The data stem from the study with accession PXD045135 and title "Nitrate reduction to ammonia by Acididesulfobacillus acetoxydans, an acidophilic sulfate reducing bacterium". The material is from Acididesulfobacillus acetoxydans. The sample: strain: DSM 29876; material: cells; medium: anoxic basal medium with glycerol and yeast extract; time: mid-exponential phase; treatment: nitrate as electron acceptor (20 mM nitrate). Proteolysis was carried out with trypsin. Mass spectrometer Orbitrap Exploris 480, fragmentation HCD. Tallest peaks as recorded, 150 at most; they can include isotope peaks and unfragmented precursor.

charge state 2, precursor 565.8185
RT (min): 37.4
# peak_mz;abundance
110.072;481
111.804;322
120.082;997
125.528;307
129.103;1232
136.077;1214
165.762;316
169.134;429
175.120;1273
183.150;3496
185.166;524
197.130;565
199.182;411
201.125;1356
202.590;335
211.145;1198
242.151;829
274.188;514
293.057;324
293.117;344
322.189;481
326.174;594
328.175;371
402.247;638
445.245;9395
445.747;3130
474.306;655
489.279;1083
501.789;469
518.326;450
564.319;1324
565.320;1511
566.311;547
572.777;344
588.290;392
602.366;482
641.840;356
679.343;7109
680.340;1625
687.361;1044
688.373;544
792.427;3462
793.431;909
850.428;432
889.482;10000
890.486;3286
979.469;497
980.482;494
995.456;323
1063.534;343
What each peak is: y1 +R = 175.120, y2 +F = 322.189, y5 +DEL = 679.343, y6 +I = 792.427, y7 +P = 889.482, y7^2+ = 445.245, y8^2+ +L = 501.789, b3 +AGL = 242.151, internal LP-CO = 183.150, internal LP = 211.145, internal PID = 326.174, immonium F = 120.082, y7^2+ isotope = 445.747, y6 isotope = 793.431, y7 isotope = 890.486
Best match: AGLPIDELFR
Assignment confidence: high, 99%
Modifications: none
Error: +8.2 ppm
Share of listed intensity explained: 68%
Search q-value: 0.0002
Protein match: Nuclease SbcCD subunit D (sbcD, A0A8S0WEC3)
Residues: 371-380
Organism: Acididesulfobacillus acetoxydans
Precursor neutral mass: 1129.622 Da
Stretches of unproven order: A1-G2, D6-L8
Probably co-isolated: RGNPYVYELLSGLGR, 3+, precursor 565.31. Ions: b3 = 328.175, y4 = 402.247, y5 = 489.279, b5 = 588.290, y6 = 602.366, b6 = 687.361, b7 = 850.428, b8 = 979.469